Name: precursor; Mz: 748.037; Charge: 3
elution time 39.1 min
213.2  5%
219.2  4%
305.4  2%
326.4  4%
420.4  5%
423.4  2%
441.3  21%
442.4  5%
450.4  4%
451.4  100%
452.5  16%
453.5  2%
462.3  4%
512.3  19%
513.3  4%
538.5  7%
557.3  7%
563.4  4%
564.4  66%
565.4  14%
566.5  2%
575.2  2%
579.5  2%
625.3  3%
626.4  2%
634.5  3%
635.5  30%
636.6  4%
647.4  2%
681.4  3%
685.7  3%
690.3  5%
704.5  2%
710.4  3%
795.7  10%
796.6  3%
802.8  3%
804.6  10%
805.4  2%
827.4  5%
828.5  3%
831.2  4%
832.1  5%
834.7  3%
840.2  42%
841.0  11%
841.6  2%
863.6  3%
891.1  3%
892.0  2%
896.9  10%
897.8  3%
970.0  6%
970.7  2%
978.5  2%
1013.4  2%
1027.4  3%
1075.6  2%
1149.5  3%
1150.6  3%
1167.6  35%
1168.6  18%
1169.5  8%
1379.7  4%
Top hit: [+42.0106]-M[+15.9949]NGTLDHPDQPDLDAIK[+304.2054], 99%
Modified residues: acetylation on the N-terminus, oxidation on M1 and an iTRAQ 8-plex tag on K17
Elemental formula: C88[13C]7H152N25[15N]O34S
Calculated monoisotopic mass: 2241.0890 Da
Share of listed intensity explained: 69%
Bonds covered: 9 of 16
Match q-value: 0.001
Stretches of unproven order: M1-N2, G3-T4, D6-H7, P8-Q10, P11-D12, L13-D14
Ions assigned: 451.4 -> y1+; 564.4 -> y2+; 635.5 -> y3+; 863.6 -> y5+; 1075.6 -> y7+; 538.5 -> y7++; 834.7 -> y12++; 891.1 -> y13++; 970.0 -> y15++; 462.3 -> b4+; 827.4 -> b7+; 1167.6 -> b10+; 1379.7 -> b12+; 804.6 -> b14++; 840.2 -> b15++; 557.3 -> b5-H2O+; 1149.5 -> b10-H2O+; 795.7 -> b14-H2O++ or b14-NH3++; 452.5 -> y1+ M+1; 565.4 -> y2+ M+1; 636.6 -> y3+ M+1; 828.5 -> b7+ M+1; 1168.6 -> b10+ M+1

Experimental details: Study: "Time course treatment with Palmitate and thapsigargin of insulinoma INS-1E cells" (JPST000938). The sample under study is from Rattus rattus. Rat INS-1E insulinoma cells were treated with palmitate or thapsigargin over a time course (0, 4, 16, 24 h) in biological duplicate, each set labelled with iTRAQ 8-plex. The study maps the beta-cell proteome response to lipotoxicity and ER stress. Proteins were proteolysed with trypsin. The spectra come from LTQ Orbitrap Velos, and fragmentation was by CID. Expect fragment mass errors of up to 0.5 m/z.